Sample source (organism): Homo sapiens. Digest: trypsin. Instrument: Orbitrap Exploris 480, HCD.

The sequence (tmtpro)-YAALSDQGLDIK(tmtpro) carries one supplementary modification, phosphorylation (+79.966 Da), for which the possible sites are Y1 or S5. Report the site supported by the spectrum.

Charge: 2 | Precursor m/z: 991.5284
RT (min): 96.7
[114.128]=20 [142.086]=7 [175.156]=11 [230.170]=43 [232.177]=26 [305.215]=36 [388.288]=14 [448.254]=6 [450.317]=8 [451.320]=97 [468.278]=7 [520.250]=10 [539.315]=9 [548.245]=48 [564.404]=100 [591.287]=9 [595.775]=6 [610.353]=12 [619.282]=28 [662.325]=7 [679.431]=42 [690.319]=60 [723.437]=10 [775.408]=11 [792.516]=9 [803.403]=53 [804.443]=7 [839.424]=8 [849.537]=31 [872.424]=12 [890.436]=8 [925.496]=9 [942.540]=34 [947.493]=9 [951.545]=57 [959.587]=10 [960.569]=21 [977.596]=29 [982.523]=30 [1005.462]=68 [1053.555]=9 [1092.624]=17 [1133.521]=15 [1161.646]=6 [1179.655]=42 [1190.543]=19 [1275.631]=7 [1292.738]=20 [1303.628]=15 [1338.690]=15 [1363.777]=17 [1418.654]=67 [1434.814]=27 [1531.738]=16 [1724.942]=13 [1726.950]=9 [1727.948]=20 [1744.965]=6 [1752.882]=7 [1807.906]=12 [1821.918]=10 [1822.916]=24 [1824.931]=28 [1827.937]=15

Y1 is the site: (tmtpro)-Y(ph)AALSDQGLDIK(tmtpro). The evidence from b1 at 548.245, b3 at 690.319 and b4 at 803.403 fits Y1 and not S5.

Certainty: secure, 99%
Labelled peaks: cleaved tag = 305.215 | y1 = 451.320 | a1 = 520.250 | b1 = 548.245 | y2 = 564.404 | a2 = 591.287 | b2 = 619.282 | a3 = 662.325 | y3 = 679.431 | b3 = 690.319 | a4 = 775.408 | y4 = 792.516 | b4 = 803.403 | y5 = 849.537 | b5-H2O = 872.424 | b5 = 890.436 | p-H3PO4 2+ = 942.540 | y6-H2O = 959.587 | y6-NH3 = 960.569 | y6 = 977.596 | p-H2O 2+ = 982.523 | b6 = 1005.462 | y7 = 1092.624 | b7 = 1133.521 | y8-H2O = 1161.646 | y8 = 1179.655 | b8 = 1190.543 | a9 = 1275.631 | y9 = 1292.738 | b9 = 1303.628 | y10 = 1363.777 | b10 = 1418.654 | y11 = 1434.814 | b11 = 1531.738